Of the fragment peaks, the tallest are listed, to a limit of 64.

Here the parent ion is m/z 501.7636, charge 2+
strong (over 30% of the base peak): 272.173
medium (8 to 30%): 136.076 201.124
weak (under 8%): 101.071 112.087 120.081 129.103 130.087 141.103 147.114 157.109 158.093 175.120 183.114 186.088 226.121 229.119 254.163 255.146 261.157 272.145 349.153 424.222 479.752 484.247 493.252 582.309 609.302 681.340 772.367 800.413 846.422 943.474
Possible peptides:
1. RYTPYFR - 0.99
Mods: none | Formula: C48H67N13O11 | Matched intensity: 17% | Cleavages seen: 4 of 6 | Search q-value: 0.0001 | Observed mass: 1001.513 Da
Peaks accounted for: 136.076 is imm(Y); 175.120 is y1; 120.081 is imm(F); 493.252 is p-NH3²⁺; 681.340 is b5; 846.422 is y6; 158.093 is y1-NH3; 582.309 is y4; 157.109 is y1-H2O; 112.087 is imm(R-NH3)

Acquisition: Biological source: Saccharomyces cerevisiae. Digestion: trypsin. Precursors were fragmented using HCD.